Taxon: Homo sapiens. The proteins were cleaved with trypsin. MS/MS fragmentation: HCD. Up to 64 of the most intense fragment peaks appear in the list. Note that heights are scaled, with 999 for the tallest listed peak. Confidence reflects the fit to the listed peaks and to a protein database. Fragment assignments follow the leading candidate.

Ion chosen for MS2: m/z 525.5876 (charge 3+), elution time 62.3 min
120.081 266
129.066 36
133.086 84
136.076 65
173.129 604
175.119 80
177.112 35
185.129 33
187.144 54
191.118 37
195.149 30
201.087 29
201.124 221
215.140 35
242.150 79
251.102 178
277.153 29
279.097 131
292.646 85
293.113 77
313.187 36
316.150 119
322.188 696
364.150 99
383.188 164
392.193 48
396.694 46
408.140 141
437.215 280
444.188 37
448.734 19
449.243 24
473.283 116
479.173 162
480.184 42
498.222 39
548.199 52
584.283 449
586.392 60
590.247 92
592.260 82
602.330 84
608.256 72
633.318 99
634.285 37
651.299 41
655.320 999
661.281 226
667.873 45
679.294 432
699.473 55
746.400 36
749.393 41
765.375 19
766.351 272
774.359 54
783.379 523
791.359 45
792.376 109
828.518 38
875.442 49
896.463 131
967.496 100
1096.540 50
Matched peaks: y1 at 175.119, y2 at 322.188, y3 at 437.215, y4 at 584.283, y4++ at 292.646, y5 at 655.320, y6 at 783.379, y6++ at 392.193, y7 at 896.463, y7++ at 448.734, y8 at 967.496, y9 at 1096.540, b2 at 201.124, b3 at 316.150, b5 at 608.256, b6 at 679.294, b7 at 792.376, y6-H2O at 765.375, y6-NH3 at 766.351, y6-H2O++ at 383.188, b5-H2O at 590.247, b6-H2O at 661.281, b7-H2O at 774.359, a2 at 173.129, a6 at 651.299, int(AL) at 185.129, int(EA) at 201.087, int(LQ) at 242.150, int(DY-CO) at 251.102, int(DY) at 279.097, int(YE) at 293.113, int(ALQ) at 313.187, int(YEA) at 364.150, int(DYE) at 408.140, immonium F at 120.081, immonium Y at 136.076
ID: SLDYEALQAFDFR
Confidence in the match: 99%
Alternatives: nothing close
PTMs: none; Calculated mass: 1573.7413 Da; Precursor error: -0.2 ppm; Matched intensity: 82%; Bonds covered: 11 of 12; Neutral mass: 1573.741 Da; Stretches of unproven order: S1-L2